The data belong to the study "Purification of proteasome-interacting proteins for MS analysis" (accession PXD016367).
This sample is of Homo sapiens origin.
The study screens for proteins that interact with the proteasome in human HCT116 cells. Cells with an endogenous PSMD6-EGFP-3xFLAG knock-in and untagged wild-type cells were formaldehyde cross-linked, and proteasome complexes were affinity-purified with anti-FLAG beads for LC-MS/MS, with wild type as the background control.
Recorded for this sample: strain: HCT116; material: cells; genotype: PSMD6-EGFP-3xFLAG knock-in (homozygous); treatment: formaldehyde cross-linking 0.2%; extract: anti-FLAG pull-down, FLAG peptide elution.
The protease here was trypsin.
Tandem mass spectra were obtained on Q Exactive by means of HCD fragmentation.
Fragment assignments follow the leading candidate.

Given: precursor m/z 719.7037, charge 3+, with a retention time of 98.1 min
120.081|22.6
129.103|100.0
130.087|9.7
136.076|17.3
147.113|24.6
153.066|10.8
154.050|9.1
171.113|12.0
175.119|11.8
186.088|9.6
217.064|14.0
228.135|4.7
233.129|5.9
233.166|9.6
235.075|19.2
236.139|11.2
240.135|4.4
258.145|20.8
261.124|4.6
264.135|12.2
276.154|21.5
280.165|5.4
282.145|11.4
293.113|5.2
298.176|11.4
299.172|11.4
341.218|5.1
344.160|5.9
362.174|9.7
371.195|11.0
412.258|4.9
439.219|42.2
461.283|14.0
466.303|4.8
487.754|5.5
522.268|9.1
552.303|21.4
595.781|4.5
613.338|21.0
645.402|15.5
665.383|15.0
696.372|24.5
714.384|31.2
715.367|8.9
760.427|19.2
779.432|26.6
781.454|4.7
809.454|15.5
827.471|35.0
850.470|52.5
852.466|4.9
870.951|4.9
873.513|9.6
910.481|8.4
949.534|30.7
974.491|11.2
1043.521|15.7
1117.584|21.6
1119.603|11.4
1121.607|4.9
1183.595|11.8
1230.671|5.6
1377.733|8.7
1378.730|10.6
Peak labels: y1-H2O = 129.10 | y1-NH3 = 130.09 | immonium Y = 136.08 | y1 = 147.11 | internal VA = 171.11 | internal AN = 186.09 | internal M[Oxidation]S-H2O = 217.06 | internal NL = 228.14 | internal PY-CO = 233.13 | internal M[Oxidation]S = 235.08 | y2-H2O = 258.15 | internal PY = 261.12 | y2 = 276.15 | internal YE = 293.11 | internal ANL = 299.17 | internal NLL = 341.22 | internal PYT-H2O = 344.16 | internal PYT = 362.17 | internal ANLL = 412.26 | y3 = 439.22 | b8^2 = 487.75 | b9-H2O^2 = 522.27 | y4 = 552.30 | b10-H2O^2 = 595.78 | b5 = 613.34 | y5 = 665.38 | b6-H2O = 696.37 | b6 = 714.38 | y6 = 779.43 | b7-H2O = 809.45 | b7 = 827.47 | y7 = 850.47 | y8 = 949.53 | b8 = 974.49 | b9-H2O = 1043.52 | y10-CH4SO = 1119.60 | y10 = 1183.60
Ranked matches:
* [Gln->pyro-Glu]-QIKPYTLM[Oxidation]SM[Oxidation]VANLLYEK: 99%
Modified residues: cyclisation to pyroglutamate on the N-terminus, oxidation on M8 and oxidation on M10
Monoisotopic mass: 2156.0898 Da
Neutral mass: 2156.089 Da